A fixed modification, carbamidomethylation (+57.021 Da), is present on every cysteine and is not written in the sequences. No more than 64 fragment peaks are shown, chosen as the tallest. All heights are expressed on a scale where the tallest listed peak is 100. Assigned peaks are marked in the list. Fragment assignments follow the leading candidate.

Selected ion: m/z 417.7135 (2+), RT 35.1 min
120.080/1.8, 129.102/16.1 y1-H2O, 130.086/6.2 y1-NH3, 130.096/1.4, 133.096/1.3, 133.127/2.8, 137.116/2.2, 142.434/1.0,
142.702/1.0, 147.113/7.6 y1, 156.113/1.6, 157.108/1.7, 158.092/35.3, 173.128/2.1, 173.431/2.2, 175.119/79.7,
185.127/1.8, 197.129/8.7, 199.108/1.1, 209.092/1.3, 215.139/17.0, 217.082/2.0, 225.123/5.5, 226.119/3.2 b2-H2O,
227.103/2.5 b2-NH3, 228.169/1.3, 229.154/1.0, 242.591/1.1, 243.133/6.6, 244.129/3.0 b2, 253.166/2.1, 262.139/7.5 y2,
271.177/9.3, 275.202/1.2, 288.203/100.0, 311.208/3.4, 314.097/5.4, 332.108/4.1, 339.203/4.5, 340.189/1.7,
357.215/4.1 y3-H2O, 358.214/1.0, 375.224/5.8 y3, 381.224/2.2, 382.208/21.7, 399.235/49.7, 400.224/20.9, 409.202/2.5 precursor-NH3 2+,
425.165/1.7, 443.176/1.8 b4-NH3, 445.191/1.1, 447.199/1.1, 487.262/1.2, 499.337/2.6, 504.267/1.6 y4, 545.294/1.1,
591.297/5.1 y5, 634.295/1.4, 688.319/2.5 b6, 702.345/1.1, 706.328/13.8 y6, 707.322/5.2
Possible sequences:
1) KDSELDK - 90%
PTMs: none
Elemental formula: C34H59N9O15
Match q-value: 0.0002
Protein's organism: Homo sapiens
Observed mass: 833.412 Da
Order not shown by the fragments: none

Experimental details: Sample origin: Homo sapiens. Sample details: strain: HEK293T; material: cells; extract: FLAG pull-down of PP7-tagged RNA. Proteins were digested with trypsin. The mass spectrometer used was Orbitrap Fusion, with HCD as the fragmentation method.